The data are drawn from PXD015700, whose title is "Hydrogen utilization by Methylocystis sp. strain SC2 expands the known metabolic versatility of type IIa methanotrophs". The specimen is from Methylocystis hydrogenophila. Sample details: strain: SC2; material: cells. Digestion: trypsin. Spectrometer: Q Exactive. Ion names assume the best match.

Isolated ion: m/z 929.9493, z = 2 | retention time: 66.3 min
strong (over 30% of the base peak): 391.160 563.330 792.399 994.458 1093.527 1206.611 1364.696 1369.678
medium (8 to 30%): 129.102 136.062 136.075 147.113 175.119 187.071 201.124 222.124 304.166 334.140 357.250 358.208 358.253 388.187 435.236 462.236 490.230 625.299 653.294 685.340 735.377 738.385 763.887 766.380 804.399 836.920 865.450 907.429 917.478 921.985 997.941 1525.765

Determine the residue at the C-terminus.
Arginine, R.

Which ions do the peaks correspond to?
175.119 is y1; 435.236 is y3; 563.330 is y4; 735.377 is y6; 792.399 is y7; 907.429 is y8; 994.458 is y9; 1093.527 is y10; 1206.611 is y11; 1369.678 is y12; 685.340 is y12²⁺; 1525.765 is y14; 836.920 is y15²⁺; 187.071 is b2; 334.140 is b3; 391.160 is b4; 490.230 is b5; 653.294 is b6; 766.380 is b7; 865.450 is b8; 462.236 is a5; 625.299 is a6; 738.385 is a7; 304.166 is int. FGV; 136.075 is imm(Y)

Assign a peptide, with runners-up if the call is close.
1. GEFGVYLVSDGGDKPYR | 0.99

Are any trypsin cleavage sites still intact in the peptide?
The peptide contains none.

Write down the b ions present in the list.
b2, b3, b4, b5, b6, b7 and b8.

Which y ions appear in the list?
y1, y3, y4, y6, y7, y8, y9, y10, y11, y12, y14 and y15.

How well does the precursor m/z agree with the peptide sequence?
theoretical_mz=929.9521; error=-3.1 ppm.